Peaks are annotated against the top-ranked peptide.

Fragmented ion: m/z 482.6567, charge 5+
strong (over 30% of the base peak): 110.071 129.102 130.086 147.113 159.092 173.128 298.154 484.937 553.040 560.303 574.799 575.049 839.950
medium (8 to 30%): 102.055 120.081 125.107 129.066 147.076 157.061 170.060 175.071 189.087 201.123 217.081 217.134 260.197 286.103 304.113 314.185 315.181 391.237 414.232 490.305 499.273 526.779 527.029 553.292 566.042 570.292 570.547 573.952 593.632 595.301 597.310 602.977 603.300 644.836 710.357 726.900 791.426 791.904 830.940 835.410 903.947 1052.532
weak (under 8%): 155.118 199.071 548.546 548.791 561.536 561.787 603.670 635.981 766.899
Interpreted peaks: 102.06 (imm(E)); 110.07 (imm(H)); 129.10 (y1-18); 130.09 (y1-17); 147.08 (int(SS-28)); 147.11 (y1); 157.06 (int(SS-18)); 159.09 (imm(W)); 173.13 (a2); 175.07 (int(SS)); 189.09 (int(SE-28)); 199.07 (int(SE-18)); 201.12 (b2); 217.08 (int(SE)); 260.20 (y2); 286.10 (int(SSE-18)); 304.11 (int(SSE)); 314.19 (y5^2+); 315.18 (int(WK)); 391.24 (y3); 484.94 (y13^3+); 490.31 (y4); 526.78 (b9-18^2+); 560.30 (y15^3+); 726.90 (y13^2+); 791.43 (y14^2+); 830.94 (y15-18^2+); 839.95 (y15^2+); 1052.53 (b9-18)
Call: LSSEWKPEIRLPSGSDHVMLK
How sure: 90%
PTMs: none
Calculated mass: 2408.2522 Da
Precursor error: -2.1 ppm
Intensity explained: 58%
Species: Homo sapiens
Measured neutral mass: 2408.247 Da
Termini: one end was not made by the enzyme

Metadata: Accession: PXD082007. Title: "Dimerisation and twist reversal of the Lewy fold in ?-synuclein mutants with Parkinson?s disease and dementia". The biological source of the sample is Homo sapiens. Conditions of this sample: material: brain; extract: sarkosyl-insoluble fraction; clinical group: Parkinson's disease; method: label-free LC-MS/MS, Q Exactive Plus. The enzyme used for digestion was trypsin. MS2 fragmentation method: HCD.